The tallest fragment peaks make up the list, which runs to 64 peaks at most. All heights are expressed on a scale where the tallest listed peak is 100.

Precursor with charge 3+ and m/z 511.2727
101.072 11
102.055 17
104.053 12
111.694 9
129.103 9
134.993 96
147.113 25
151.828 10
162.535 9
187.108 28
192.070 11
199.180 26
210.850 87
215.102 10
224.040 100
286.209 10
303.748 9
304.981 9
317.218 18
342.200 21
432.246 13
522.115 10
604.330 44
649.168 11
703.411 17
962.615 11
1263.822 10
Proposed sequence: ILDVMEQVTADGIK (confidence 90%)
Calculated mass: 1530.7963 Da | Protein: Probable tartrate dehydrogenase/decarboxylase (ycsA, P42958)
Ions assigned:
| m/z | ion |
|---|---|
| 101.072 | imm Q |
| 102.055 | imm E |
| 104.053 | imm M |
| 129.103 | y1-H2O |
| 147.113 | y1 |
| 199.180 | a2 |
| 317.218 | y3 |
| 342.200 | b3 |
| 432.246 | y4 |
| 604.330 | y6 |

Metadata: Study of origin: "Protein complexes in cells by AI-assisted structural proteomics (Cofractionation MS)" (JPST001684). Origin (species): Bacillus subtilis subsp. subtilis str. 168. The sample: strain: 168. Proteolysis was carried out with trypsin. Note that the instrument was Q Exactive.